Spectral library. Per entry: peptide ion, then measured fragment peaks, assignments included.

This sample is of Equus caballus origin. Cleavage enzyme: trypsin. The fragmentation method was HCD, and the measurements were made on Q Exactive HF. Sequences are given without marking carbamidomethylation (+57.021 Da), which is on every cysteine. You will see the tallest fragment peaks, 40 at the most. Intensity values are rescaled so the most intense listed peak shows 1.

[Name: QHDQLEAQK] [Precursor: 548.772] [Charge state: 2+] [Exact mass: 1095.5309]
MZ RelativeIntensity Annotation
129.1023 0.43 y1-H2O
130.0863 0.20 y1-NH3
147.1128 0.43 y1
200.1033 0.09 internal AQ
220.1195 0.15
221.1030 0.30
240.1341 0.12
248.1143 0.23 b2-H2O
249.0979 0.57 b2-NH3
257.1611 0.12 y2-H2O
258.1441 0.22 y2-NH3
266.1247 0.09 b2
275.1711 0.12 y2
346.2087 0.36 y3
363.1415 0.10 b3-H2O
364.1253 0.29 b3-NH3
367.1669 0.07 b6-H2O(2+)
381.1513 0.15 b3
464.1887 0.09
475.2511 0.21 y4
484.7434 0.30 y8(2+)
491.1994 0.10 b4-H2O
492.1841 0.40 b4-NH3
531.2520 0.22
531.7490 0.25
539.7673 1.00 parent-H2O(2+)
588.3378 0.16 y5
604.2852 0.10 b5-H2O
605.2687 0.24 b5-NH3
699.3710 0.11 y6-NH3
716.4055 0.14
733.3253 0.28 b6-H2O
734.3142 0.32 b6-NH3
804.3633 0.24 b7-H2O
805.3533 0.19 b7-NH3
814.3979 0.08 y7-NH3
822.3738 0.11 b7
831.4204 0.58 y7
932.4225 0.13 b8-H2O
933.4119 0.13 b8-NH3
//
Est. probability: 99%

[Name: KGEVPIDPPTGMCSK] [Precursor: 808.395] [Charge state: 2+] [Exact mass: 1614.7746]
MZ RelativeIntensity Annotation
183.1501 0.04
186.1240 0.03 b2
225.1247 0.03
228.1506 0.10
228.1831 0.17
234.1458 0.04 y2
242.1518 0.05
269.1609 0.03
274.0888 0.02
286.1403 0.02 internal GEV
297.1581 0.02 b3-H2O
315.1693 0.05 b3
326.1729 0.04 internal EVP
371.1950 0.03
386.2388 0.17 a4
394.1806 0.04 y3
396.2282 0.03 b4-H2O
414.2348 0.37 b4
425.2479 0.02
582.2440 0.05 y5
601.7826 0.02 y11(2+)
624.3818 0.04 b6
657.3615 0.04
693.2847 0.10
727.4062 0.02
739.3983 0.42 b7
749.2994 0.03
780.3462 0.05 y7
859.3950 0.05 y8-H2O
877.1920 0.02
877.3894 1.00 y8
992.4159 0.07 y9
1113.5402 0.02
1115.6025 0.05
1184.5464 0.02 y11-H2O
1202.5553 0.37 y11
1222.6433 0.03
1244.5917 0.02
1373.6661 0.03
1487.6962 0.03 y14
//
Est. probability: 99%

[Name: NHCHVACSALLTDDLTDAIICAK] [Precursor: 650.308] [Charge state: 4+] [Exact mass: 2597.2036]
MZ RelativeIntensity Annotation
187.0714 0.44
201.1225 0.23 y2-NH3
217.0819 0.34 internal TD
218.1502 0.21 y2
228.1621 0.73
332.1093 0.35 internal TDD
338.1823 1.00
378.1798 0.73 y3
445.1943 0.27 internal LTDD
474.6801 0.18 b8-H2O(2+)
483.6861 0.20 b8(2+)
491.2650 0.72 y4
505.2040 0.18
510.1998 0.63 b9-H2O(2+)
510.7010 0.64 b9-H2O(2+)+i
519.2048 0.95 b9(2+)
575.7468 0.69 b10(2+)
576.2471 0.78 b10(2+)+i
582.2554 0.21
604.3551 0.39 y5
632.2895 0.21 b11(2+)
632.7885 0.34
675.3939 0.40 y6
683.3016 0.84
790.4126 0.69 y7
796.3860 0.18
797.3676 0.17
797.8372 0.19 b14(2+)
798.3392 0.42
798.8398 0.49
882.3769 0.30
882.8785 0.47
883.3981 0.42
891.4614 0.53 y8
940.3918 0.20
1037.4017 0.18 b9
1043.4452 0.31
1151.4857 0.27
1229.5267 0.23
1230.5331 0.27
//
Est. probability: 99%